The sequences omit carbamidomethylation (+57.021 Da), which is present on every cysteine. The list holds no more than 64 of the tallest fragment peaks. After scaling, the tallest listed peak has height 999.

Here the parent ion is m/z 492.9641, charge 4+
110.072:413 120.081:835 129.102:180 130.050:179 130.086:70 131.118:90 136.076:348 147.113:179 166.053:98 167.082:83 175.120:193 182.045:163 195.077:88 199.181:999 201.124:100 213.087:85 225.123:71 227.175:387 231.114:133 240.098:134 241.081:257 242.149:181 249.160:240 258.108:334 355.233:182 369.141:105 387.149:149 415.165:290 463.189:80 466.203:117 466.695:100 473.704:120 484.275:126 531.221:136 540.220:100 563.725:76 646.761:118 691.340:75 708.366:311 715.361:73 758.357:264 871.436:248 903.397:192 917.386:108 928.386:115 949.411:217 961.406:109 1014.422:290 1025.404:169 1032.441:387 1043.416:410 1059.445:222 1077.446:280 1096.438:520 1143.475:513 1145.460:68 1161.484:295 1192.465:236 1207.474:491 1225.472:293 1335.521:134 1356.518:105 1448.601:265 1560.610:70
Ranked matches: {"LLQEEMEATLHDIQNM[+15.9949] plus a calcium ion in place of two protons (+37.947 Da), site not determined": "90%"}
Measured neutral mass: 1967.827 Da
Peak identities:
m/z 199.18: a2+
m/z 1096.44: y9+
m/z 1207.47: y10-H2O+
m/z 110.07: immonium H
m/z 227.18: b2+
m/z 1032.44: y9-CH4SO+
m/z 1161.48: y10-CH4SO+
m/z 1225.47: y10+
m/z 1448.60: b12+
m/z 355.23: b3+
m/z 1025.40: y8+
m/z 387.15: internal-QEE
m/z 484.28: b4+
m/z 928.39: y15++
m/z 961.41: y8-CH4SO+
m/z 1356.52: y11+
m/z 369.14: internal-QEE-H2O
m/z 166.05: y1+

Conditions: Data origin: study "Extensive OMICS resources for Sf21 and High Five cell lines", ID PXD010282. Species in the dataset: Spodoptera frugiperda and Trichoplusia ni. Conditions of this sample: strain: Sf21; material: cells; extract: tryptic peptides, high pH reversed-phase prefractionated; method: MaxQuant Andromeda peak list, HCD FTMS. The proteins underwent trypsin digestion. Peaks come from MaxQuant's processed lists, in which most multiply charged fragments are given as 1+.